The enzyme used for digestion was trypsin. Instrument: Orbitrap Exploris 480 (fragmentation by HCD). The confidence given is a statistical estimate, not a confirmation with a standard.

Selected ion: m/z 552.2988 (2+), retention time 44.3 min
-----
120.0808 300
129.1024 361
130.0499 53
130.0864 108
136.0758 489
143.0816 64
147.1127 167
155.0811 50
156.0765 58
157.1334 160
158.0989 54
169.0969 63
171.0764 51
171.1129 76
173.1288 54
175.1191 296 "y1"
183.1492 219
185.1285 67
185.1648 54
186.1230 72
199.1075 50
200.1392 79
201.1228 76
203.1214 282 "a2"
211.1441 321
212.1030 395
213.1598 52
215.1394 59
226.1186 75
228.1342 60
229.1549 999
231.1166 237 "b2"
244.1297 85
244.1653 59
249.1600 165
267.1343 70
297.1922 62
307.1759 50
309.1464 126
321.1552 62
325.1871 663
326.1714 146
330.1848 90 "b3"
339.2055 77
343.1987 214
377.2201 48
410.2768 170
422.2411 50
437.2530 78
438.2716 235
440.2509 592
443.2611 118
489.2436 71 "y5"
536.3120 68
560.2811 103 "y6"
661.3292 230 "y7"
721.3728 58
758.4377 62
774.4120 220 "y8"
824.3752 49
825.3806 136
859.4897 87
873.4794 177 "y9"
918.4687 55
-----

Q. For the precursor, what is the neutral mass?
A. 1102.583 Da. Working: subtract the proton mass 1.00728 from the m/z, then multiply by 2.

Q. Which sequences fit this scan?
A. MVVLTAAGADR
Confidence: 99%

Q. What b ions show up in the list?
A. b2 and b3.

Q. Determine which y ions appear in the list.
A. y1, y5, y6, y7, y8 and y9.